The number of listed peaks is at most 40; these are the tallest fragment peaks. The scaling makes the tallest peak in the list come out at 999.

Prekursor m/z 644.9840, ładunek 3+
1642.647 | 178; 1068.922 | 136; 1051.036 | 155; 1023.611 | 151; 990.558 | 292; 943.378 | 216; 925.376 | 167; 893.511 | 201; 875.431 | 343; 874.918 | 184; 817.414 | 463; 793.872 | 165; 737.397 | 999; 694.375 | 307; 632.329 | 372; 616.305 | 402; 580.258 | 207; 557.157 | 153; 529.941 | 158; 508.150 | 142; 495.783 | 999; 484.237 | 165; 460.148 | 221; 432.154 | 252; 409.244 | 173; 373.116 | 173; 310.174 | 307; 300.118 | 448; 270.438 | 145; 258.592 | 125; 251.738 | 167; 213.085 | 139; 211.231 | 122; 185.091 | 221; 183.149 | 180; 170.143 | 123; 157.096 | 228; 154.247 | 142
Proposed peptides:
- SPDC[+57.0215]PLGTDPAKAVDVYK | 99%
Modifications: carbamidomethylation on C4
Chemical formula: C84H133N21O29S
Intensity explained: 67%
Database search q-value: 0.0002
Residues whose order the peaks leave open: S1-P2, P5-L6, G7-D9, A11-K12, A13-D15, Y17-K18
Interpreted peaks: {"157.096": "a2", "185.091": "b2", "213.085": "internal PD", "300.118": "b3", "310.174": "y2", "373.116": "internal PDC[+57.0215]", "409.244": "y3", "432.154": "a4", "460.148": "b4", "484.237": "internal PLGTD", "495.783": "y9++", "632.329": "y12++", "694.375": "y6", "737.397": "y14++", "817.414": "y15++", "874.918": "y16++", "893.511": "y8", "925.376": "b9-H2O", "943.378": "b9", "990.558": "y9"}

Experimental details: Derived from Mycolicibacterium smegmatis. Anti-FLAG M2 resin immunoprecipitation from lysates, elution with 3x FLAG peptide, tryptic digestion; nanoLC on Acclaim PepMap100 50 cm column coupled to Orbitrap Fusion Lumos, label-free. The sample: material: cells; genotype: wild type (untagged); time: stationary phase (24 h); medium: Middlebrook 7H9 with 0.2% glycerol and 0.05% Tween 80; extract: anti-FLAG immunoprecipitation eluate. Protease used: trypsin. Acquisition details: instrument Orbitrap Fusion Lumos, fragmentation HCD.